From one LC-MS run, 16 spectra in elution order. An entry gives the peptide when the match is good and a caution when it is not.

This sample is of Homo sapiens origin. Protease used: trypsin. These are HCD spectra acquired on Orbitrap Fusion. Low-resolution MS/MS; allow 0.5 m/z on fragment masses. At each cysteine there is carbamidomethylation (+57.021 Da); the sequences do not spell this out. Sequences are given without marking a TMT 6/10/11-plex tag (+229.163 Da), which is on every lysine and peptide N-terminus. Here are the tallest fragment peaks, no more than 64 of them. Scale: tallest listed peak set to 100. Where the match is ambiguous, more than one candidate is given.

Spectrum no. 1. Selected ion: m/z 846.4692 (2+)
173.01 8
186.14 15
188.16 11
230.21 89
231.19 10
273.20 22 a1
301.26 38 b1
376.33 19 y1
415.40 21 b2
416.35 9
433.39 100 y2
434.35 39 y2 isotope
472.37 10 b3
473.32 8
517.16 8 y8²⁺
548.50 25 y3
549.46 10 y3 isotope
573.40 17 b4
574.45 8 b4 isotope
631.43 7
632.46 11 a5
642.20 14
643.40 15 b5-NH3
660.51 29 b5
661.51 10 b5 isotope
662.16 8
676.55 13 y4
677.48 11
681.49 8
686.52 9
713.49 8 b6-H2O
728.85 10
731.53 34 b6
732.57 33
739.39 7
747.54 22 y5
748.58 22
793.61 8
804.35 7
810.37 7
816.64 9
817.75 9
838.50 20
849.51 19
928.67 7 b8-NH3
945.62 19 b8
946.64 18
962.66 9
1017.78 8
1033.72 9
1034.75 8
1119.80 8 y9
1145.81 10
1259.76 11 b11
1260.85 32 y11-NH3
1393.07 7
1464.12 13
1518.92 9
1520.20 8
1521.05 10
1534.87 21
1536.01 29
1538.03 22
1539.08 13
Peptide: ANGTSALTAQN(+0.98)GK (near certain)
Error: -1.0 ppm
Cleavages seen: 11 of 12
Observed mass: 1690.924 Da

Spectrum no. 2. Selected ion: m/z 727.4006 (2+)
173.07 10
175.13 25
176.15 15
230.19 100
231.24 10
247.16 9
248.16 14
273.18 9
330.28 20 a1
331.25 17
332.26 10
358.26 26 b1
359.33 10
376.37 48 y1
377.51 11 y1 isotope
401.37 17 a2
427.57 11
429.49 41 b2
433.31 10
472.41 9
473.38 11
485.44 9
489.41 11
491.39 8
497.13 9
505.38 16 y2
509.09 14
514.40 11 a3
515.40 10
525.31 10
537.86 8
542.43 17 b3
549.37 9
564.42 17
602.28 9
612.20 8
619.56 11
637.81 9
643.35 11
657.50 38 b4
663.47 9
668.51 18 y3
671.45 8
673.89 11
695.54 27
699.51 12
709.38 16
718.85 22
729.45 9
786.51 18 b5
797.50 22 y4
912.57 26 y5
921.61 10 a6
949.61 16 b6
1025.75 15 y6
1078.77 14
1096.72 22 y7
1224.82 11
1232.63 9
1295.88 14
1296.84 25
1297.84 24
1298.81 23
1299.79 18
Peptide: QAIN(+0.98)EYEK (near certain)
Error: +0.0 ppm
Cleavages seen: 7 of 7
Observed mass: 1452.787 Da

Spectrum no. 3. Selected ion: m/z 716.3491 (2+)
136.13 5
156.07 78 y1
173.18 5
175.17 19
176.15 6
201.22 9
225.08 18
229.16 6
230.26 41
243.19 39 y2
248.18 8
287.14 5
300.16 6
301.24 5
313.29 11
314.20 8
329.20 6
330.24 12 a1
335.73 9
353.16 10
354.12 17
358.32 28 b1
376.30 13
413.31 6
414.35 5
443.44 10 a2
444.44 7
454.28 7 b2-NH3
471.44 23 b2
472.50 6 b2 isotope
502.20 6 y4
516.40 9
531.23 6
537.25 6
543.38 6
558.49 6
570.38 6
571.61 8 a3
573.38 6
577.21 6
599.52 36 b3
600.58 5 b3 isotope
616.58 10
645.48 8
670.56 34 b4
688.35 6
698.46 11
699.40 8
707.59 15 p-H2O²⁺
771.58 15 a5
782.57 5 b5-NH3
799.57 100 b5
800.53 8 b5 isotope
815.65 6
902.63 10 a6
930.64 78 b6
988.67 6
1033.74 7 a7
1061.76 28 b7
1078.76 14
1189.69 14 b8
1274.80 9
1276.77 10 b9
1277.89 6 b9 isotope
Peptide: QLQAEMMQSH (near certain)
Error: -0.9 ppm
Cleavages seen: 9 of 9
Observed mass: 1430.684 Da

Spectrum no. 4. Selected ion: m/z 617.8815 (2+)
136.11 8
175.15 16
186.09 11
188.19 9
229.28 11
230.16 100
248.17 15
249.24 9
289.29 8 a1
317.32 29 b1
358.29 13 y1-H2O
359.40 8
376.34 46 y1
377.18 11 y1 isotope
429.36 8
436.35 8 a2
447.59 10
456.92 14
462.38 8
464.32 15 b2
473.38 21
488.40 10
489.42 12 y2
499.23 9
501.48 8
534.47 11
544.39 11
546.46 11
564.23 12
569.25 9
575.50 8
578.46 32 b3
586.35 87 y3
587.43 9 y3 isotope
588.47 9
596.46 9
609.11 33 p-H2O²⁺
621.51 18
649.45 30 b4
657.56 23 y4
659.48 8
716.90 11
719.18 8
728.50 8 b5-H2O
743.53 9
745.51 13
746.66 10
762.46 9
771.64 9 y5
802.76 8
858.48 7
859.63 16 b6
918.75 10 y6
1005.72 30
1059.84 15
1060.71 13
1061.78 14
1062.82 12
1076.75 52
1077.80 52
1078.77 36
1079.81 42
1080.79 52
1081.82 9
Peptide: SFNAPLK (near certain)
Error: -0.2 ppm
Cleavages seen: 6 of 6
Observed mass: 1233.748 Da

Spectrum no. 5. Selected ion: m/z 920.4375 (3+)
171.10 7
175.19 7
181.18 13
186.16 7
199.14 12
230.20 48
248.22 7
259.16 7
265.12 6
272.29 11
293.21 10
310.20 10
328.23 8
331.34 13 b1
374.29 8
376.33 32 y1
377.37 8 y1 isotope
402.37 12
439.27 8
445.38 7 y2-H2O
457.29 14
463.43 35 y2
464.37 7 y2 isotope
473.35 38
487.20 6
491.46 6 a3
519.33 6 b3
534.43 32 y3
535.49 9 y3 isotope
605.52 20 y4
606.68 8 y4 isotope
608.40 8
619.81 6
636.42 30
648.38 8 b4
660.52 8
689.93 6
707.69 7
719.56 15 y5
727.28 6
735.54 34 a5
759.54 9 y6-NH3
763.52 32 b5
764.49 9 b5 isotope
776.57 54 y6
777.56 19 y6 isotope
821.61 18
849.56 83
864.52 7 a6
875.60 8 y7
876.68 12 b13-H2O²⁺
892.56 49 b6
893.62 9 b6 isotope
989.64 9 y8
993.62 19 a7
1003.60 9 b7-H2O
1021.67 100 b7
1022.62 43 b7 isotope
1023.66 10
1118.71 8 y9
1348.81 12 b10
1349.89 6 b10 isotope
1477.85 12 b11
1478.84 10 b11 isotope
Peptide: TSTEDEEPTEEYENVGNAASK with an M+1 precursor (near certain)
Cleavages seen: 17 of 20
Observed mass: 2758.291 Da (M+1 peak)

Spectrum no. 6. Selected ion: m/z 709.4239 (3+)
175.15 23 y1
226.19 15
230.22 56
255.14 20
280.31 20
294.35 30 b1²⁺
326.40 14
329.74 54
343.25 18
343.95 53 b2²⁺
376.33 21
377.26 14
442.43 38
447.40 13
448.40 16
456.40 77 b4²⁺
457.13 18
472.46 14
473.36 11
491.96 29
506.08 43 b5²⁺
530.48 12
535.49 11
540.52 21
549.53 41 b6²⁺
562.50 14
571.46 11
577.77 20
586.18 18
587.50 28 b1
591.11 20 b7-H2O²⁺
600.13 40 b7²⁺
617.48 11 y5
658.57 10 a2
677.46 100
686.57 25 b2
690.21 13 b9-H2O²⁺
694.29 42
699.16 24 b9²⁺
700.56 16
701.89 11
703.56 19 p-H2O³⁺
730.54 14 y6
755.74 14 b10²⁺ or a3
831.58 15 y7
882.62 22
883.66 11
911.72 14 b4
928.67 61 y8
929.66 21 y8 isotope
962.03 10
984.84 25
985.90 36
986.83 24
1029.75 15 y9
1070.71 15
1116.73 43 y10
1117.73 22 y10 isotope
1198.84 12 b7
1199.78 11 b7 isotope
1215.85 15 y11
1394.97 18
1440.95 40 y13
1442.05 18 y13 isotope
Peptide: KVPQVSTPTLVEVS(+27.99)R (likely)
Observed mass: 2125.250 Da

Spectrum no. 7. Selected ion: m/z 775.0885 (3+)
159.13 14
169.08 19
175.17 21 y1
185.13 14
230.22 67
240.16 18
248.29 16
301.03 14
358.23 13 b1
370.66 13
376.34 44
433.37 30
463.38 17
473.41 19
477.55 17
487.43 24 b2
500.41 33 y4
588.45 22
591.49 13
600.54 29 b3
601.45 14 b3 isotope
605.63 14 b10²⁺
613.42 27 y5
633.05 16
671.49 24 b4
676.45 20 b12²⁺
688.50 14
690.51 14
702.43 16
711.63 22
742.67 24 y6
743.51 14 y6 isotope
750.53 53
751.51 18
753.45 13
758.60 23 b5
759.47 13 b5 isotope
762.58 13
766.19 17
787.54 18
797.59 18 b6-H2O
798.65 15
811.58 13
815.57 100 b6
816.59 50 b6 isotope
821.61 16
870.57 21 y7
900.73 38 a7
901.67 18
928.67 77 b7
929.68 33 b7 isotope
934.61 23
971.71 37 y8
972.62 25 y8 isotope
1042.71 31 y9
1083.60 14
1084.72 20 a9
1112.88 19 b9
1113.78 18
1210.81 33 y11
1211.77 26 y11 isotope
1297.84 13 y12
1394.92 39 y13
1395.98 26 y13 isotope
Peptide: QELASGLPSPAATQELPVER with an M+1 precursor (near certain)
Cleavages seen: 17 of 19
Observed mass: 2322.244 Da (M+1 peak)

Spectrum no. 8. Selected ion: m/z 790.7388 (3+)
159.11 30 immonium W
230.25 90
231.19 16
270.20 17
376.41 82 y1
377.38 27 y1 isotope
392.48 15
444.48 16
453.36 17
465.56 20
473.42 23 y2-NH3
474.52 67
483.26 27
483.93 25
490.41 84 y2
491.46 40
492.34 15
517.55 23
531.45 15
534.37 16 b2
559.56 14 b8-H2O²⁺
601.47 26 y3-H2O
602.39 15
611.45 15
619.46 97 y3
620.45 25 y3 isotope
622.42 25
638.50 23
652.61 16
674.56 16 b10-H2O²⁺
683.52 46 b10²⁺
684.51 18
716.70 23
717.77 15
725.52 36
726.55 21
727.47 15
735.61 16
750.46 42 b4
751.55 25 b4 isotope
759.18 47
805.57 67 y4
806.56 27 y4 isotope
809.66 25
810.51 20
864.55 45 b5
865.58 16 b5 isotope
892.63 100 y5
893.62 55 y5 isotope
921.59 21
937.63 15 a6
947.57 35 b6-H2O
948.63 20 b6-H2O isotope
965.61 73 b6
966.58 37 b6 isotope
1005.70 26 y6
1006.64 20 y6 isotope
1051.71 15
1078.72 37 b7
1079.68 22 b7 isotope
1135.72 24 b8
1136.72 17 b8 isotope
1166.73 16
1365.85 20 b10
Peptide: W(+3.99)NTDNTLGTEISWENK (very likely)
Error: +1.7 ppm
Cleavages seen: 12 of 15
Observed mass: 2369.195 Da

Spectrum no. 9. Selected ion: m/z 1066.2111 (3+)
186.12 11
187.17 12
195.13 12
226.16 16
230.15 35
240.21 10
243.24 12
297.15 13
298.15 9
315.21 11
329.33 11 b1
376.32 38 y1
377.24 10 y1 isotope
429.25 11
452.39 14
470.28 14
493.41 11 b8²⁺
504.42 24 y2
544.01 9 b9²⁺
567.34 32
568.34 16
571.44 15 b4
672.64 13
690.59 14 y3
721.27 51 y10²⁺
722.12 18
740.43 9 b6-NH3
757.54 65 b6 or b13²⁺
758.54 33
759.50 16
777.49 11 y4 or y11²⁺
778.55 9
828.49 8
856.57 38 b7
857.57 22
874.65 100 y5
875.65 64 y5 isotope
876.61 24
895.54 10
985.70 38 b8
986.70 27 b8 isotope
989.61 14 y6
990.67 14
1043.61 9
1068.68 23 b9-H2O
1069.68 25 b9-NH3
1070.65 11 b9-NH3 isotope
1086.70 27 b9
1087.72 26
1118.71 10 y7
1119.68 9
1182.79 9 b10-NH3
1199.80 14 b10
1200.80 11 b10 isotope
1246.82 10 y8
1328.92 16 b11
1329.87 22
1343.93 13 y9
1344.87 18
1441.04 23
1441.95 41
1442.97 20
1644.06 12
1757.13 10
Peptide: VGANGEVETLEQGELPPQEDPSWQK with an M+1 precursor (toss-up); VGAN(+0.98)GEVETLEQGELPPQEDPSWQK (long shot)
The 1 Da shift has two readings: isotope or deamidation.
Observed mass: 3195.611 Da (M+1 peak)

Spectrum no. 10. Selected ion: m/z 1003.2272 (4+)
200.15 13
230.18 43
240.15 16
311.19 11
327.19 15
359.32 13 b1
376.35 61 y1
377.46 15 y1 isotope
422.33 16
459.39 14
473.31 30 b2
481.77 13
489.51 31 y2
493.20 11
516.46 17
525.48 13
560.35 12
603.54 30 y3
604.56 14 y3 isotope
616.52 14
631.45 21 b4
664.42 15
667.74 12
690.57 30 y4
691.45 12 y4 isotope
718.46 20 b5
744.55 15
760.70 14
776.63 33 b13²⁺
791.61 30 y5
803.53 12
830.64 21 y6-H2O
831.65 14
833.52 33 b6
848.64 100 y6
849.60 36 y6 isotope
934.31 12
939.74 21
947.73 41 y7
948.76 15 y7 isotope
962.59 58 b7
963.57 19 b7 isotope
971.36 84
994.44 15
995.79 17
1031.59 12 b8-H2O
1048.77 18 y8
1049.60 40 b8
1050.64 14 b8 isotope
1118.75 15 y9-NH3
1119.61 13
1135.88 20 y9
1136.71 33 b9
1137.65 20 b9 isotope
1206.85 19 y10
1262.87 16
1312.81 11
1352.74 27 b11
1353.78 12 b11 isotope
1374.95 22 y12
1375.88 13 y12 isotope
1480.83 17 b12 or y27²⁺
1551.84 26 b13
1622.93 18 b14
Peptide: ENGTSDESSSEQAAFNCFAQASSPAASTVGTSNLK with an M+1 precursor (near certain)
Cleavages seen: 22 of 34
Observed mass: 4008.880 Da (M+1 peak)

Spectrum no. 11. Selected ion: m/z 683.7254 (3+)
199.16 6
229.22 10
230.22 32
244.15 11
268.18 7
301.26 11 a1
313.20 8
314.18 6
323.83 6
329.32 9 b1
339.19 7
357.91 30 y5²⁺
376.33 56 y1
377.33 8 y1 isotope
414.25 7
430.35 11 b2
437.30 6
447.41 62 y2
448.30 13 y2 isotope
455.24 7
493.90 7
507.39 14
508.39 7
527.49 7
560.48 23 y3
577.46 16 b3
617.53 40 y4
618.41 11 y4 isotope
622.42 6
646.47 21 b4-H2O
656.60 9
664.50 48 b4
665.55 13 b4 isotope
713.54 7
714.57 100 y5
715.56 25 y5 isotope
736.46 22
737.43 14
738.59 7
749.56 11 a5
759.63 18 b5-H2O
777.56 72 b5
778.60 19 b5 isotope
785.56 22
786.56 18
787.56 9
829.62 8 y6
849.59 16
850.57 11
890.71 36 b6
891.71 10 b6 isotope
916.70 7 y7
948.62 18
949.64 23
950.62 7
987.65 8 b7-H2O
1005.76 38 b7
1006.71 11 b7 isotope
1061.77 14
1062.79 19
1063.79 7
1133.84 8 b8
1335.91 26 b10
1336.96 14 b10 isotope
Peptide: VTFSLLDQSDPGLAK (near certain)
Error: -0.8 ppm
Cleavages seen: 14 of 14
Observed mass: 2048.154 Da

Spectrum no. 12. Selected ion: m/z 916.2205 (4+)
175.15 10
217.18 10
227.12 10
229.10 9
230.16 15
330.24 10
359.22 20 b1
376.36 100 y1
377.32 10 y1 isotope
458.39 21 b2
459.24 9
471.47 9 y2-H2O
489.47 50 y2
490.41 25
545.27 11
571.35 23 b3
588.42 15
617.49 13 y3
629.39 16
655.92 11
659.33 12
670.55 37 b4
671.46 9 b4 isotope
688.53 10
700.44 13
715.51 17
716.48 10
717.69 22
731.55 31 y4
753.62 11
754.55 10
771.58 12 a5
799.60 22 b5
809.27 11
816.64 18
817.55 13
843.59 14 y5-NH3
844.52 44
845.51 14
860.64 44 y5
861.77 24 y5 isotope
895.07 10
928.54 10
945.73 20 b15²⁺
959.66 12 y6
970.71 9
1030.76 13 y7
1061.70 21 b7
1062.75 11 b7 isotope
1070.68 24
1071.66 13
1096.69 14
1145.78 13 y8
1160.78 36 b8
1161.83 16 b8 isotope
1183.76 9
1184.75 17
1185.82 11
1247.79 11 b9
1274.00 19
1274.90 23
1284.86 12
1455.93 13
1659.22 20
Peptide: EVLVEDM(+15.99)VSQEEAQGLPSSELDAVENQLK with an M+1 precursor (near certain)
Cleavages seen: 17 of 28
Observed mass: 3660.853 Da (M+1 peak)

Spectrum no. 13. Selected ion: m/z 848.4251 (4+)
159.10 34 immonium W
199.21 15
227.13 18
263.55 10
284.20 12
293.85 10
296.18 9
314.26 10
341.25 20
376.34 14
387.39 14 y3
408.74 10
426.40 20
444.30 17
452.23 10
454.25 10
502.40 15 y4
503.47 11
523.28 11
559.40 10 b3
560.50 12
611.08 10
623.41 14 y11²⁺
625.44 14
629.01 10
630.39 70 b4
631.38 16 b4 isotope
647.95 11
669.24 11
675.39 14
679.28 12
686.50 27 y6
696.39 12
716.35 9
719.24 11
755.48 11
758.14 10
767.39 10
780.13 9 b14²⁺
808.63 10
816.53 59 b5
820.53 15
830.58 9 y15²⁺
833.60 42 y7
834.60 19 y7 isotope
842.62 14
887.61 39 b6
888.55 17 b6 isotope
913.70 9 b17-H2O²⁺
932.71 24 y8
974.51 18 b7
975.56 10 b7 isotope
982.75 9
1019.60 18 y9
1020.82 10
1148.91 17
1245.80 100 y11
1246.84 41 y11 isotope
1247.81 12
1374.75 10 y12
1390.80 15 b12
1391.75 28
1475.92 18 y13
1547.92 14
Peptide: EEAAWASSSAGNPADGLATEPESVFALDVLR with an M+1 precursor (very likely)
Cleavages seen: 17 of 30
Observed mass: 3389.671 Da (M+1 peak)

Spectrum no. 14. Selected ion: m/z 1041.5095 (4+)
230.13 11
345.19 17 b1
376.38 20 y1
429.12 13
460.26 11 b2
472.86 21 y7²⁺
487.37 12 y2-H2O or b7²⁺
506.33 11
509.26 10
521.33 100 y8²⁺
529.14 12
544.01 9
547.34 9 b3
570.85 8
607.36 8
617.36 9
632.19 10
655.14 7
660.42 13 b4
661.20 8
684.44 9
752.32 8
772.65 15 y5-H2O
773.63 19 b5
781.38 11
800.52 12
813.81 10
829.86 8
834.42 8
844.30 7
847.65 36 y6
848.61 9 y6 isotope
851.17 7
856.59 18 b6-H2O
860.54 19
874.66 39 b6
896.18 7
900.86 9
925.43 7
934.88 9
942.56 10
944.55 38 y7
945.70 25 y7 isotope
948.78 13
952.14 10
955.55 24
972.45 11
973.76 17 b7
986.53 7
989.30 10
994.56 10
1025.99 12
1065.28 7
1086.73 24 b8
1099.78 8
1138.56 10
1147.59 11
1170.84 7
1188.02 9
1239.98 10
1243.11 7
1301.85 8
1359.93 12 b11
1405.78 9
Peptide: DDSIITVLTGN(+0.98)GDYYSSGNDLTNFTDIPPGGVEEK (toss-up); DDSIITVLTGNGDYYSSGNDLTN(+0.98)FTDIPPGGVEEK (long shot); DDSIITVLTGNGDYYSSGN(+0.98)DLTNFTDIPPGGVEEK (long shot)
Observed mass: 4162.009 Da

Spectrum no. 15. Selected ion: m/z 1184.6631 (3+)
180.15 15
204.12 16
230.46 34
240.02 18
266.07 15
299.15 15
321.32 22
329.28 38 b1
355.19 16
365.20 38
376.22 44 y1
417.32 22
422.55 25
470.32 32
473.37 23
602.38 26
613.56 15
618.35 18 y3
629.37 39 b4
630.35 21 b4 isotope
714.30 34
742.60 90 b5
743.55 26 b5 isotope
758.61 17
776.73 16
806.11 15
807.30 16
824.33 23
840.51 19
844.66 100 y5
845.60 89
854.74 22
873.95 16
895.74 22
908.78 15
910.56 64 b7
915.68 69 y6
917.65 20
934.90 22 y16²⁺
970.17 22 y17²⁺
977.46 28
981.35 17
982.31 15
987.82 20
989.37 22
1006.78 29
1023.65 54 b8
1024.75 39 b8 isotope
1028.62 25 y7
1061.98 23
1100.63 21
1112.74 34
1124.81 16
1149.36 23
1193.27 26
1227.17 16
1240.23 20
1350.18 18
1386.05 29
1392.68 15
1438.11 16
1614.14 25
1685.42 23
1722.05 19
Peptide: VVSNLPAITMEEVAPVSVSDAALLAPEEIK with an M+1 precursor (very likely)
Cleavages seen: 12 of 29
Observed mass: 3550.967 Da (M+1 peak)

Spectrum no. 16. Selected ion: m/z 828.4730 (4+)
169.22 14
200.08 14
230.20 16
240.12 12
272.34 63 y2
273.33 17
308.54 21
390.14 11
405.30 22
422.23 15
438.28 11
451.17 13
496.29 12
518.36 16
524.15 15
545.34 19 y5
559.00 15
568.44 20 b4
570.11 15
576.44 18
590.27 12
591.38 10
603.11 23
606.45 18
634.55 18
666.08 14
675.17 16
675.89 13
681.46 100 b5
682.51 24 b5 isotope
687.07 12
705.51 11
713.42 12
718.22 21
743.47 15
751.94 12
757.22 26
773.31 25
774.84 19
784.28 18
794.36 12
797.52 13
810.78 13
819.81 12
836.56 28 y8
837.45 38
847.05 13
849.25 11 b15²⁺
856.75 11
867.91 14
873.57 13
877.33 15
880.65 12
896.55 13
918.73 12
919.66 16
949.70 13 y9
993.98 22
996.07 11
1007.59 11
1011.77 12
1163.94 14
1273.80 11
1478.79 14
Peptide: GPALLPPPPQM(+15.99)LAPAFPPPLLLPPPTGDPR with an M+1 precursor (toss-up)
Observed mass: 3309.863 Da (M+1 peak)